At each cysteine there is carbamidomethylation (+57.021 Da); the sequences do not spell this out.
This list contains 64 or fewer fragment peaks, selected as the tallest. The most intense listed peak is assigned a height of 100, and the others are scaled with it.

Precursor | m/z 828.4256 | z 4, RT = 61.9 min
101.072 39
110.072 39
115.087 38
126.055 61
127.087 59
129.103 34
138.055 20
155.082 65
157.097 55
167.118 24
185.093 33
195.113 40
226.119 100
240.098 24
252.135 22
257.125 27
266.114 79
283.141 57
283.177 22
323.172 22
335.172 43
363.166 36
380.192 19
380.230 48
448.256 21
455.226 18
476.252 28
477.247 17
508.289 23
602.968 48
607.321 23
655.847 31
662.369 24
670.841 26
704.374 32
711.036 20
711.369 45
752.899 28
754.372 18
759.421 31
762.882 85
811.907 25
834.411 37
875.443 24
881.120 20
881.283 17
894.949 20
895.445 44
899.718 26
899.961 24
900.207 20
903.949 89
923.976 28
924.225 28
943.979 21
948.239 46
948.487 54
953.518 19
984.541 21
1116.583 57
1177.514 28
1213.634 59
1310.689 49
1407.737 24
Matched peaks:
455.226	y5
834.411	y9
1116.583	y12
1213.634	y13
607.321	y13^2
1310.689	y14
655.847	y14^2
1407.737	y15
704.374	y15^2
752.899	y16^2
185.093	b2
762.882	b16^2
875.443	b18^2
903.949	b19^2
754.372	b16-NH3^2
894.949	b19-H2O^2
895.445	b19-NH3^2
157.097	a2
252.135	int PPG
283.141	int PQG
283.177	int PGK
323.172	int PPQ
380.192	int PQGP
380.230	int PPGK
477.247	int PQGPP
508.289	int PGKPQ
101.072	Q immonium
Candidate: SPPGKPQGPPPQGGNQPQGPPPPPGKPQGPPPQGG
Posterior probability: 90%
Mods: none
Formula: C147H224N44O44
Precursor mass error: +2.7 ppm
Precursor neutral mass: 3309.673 Da
Order not shown by the fragments: S1-P2, P3-Q16, P17-Q18, P24-K26, P27-P30, P31-G35

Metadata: Sample origin: Homo sapiens. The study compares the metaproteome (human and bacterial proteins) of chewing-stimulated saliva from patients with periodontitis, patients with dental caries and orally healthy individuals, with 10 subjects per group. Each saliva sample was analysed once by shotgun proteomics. Conditions of this sample: material: stimulated saliva; extract: LysC and trypsin digest; method: nano-LC C18 reversed phase, Q Exactive HF, top12 DDA HCD. The technique used to fragment the peptides was HCD.